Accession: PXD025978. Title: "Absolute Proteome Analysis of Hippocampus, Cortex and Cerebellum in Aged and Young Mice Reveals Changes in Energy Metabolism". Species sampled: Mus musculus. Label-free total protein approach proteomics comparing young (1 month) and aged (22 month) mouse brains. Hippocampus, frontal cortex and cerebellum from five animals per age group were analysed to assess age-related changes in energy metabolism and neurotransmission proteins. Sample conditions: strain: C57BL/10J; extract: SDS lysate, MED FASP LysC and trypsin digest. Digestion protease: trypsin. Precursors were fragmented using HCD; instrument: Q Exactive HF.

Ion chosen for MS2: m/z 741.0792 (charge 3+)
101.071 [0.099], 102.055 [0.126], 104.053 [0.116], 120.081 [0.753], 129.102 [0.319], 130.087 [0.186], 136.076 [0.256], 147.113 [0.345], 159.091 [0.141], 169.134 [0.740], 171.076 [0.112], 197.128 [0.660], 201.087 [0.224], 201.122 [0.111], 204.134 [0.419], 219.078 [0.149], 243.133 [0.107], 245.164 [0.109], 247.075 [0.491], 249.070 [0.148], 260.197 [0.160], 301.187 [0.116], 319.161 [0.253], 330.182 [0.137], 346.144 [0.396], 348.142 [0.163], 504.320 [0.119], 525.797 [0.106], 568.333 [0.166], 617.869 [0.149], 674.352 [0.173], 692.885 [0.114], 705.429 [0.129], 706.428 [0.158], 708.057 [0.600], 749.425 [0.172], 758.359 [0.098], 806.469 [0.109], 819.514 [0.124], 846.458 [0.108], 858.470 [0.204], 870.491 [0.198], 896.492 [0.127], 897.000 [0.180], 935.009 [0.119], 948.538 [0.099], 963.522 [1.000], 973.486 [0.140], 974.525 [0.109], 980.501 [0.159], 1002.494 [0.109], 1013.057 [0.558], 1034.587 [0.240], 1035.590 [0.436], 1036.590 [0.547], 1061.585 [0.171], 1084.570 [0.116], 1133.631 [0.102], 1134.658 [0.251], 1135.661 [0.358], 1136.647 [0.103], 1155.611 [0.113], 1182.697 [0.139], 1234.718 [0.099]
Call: VPVGEELLGRVVDALGNAIDGK (confidence 0.99)
Formula: C97H165N27O32 | Precursor mass error: +2.0 ppm | Share of listed intensity explained: 44% | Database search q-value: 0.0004 | Protein match: ATP synthase F(1) complex subunit alpha, mitochondrial (Atp5f1a, Q03265) | Taxon: Mus musculus | Neutral mass: 2220.216 Da | Order taken from the database: E6-L7, G9-R10, A14-L15, G16-I19
Marked peaks:
101.071 [0.099] "unassigned", 102.055 [0.126] "imm. E", 104.053 [0.116] "unassigned", 120.081 [0.753] "unassigned", 129.102 [0.319] "y1-H2O", 130.087 [0.186] "y1-NH3", 136.076 [0.256] "unassigned", 147.113 [0.345] "y1", 159.091 [0.141] "unassigned", 169.134 [0.740] "a2", 171.076 [0.112] "unassigned", 197.128 [0.660] "b2", 201.087 [0.224] "unassigned", 201.122 [0.111] "unassigned", 204.134 [0.419] "y2", 219.078 [0.149] "unassigned", 243.133 [0.107] "unassigned", 245.164 [0.109] "unassigned", 247.075 [0.491] "unassigned", 249.070 [0.148] "unassigned", 260.197 [0.160] "unassigned", 301.187 [0.116] "unassigned", 319.161 [0.253] "y3", 330.182 [0.137] "unassigned", 346.144 [0.396] "unassigned", 348.142 [0.163] "unassigned", 504.320 [0.119] "unassigned", 525.797 [0.106] "b10^2", 568.333 [0.166] "unassigned", 617.869 [0.149] "unassigned", 674.352 [0.173] "y7", 692.885 [0.114] "y14^2", 705.429 [0.129] "unassigned", 706.428 [0.158] "unassigned", 708.057 [0.600] "y21^3", 749.425 [0.172] "y15^2", 758.359 [0.098] "unassigned", 806.469 [0.109] "unassigned", 819.514 [0.124] "unassigned", 846.458 [0.108] "unassigned", 858.470 [0.204] "y9", 870.491 [0.198] "y17^2", 896.492 [0.127] "unassigned", 897.000 [0.180] "unassigned", 935.009 [0.119] "y18^2", 948.538 [0.099] "unassigned", 963.522 [1.000] "y19^2", 973.486 [0.140] "y10", 974.525 [0.109] "unassigned", 980.501 [0.159] "unassigned", 1002.494 [0.109] "unassigned", 1013.057 [0.558] "y20^2", 1034.587 [0.240] "unassigned", 1035.590 [0.436] "unassigned", 1036.590 [0.547] "unassigned", 1061.585 [0.171] "y21^2", 1084.570 [0.116] "unassigned", 1133.631 [0.102] "unassigned", 1134.658 [0.251] "unassigned", 1135.661 [0.358] "unassigned", 1136.647 [0.103] "unassigned", 1155.611 [0.113] "unassigned", 1182.697 [0.139] "unassigned", 1234.718 [0.099] "unassigned"